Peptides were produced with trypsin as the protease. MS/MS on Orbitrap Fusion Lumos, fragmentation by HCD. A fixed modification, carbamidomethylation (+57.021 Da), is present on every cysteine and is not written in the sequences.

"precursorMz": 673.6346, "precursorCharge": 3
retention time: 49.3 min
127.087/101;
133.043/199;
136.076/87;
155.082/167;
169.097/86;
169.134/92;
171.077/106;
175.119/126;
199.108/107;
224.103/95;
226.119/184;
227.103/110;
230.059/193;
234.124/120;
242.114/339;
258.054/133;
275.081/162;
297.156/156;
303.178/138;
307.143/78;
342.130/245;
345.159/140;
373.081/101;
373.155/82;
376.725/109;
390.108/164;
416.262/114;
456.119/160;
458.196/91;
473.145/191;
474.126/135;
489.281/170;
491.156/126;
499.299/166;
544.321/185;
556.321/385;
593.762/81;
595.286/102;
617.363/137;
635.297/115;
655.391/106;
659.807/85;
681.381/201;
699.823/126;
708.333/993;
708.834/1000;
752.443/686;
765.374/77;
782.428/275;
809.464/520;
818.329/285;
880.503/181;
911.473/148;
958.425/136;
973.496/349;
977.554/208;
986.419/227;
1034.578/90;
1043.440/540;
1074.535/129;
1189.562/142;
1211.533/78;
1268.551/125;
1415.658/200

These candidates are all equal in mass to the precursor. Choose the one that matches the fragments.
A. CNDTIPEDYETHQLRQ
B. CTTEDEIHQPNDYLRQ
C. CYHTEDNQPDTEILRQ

Chosen: A (CNDTIPEDYETHQLRQ). Compare the matched b and y ions: 15 for A, 2 for B and 2 for C.

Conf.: very strong, 99%
Interpreted peaks: y11^2 M+1 (708.834), y11^2 (708.333), y6 (782.428), internal-PED (342.130), y5 (681.381), y11 (1415.658), a1 (133.043), b4-H2O (473.145), y4 (544.321), b3 (390.108), b2 (275.081), y7 (911.473), y9 (1189.562), y2 (303.178), b4-NH3 (474.126), b2-NH3 (258.054), y8 (1074.535), b4 (491.156), y11-NH3^2 (699.823), y3 (416.262), y9^2 (595.286), b3-NH3 (373.081), imm Y (136.076), y10^2 (659.807)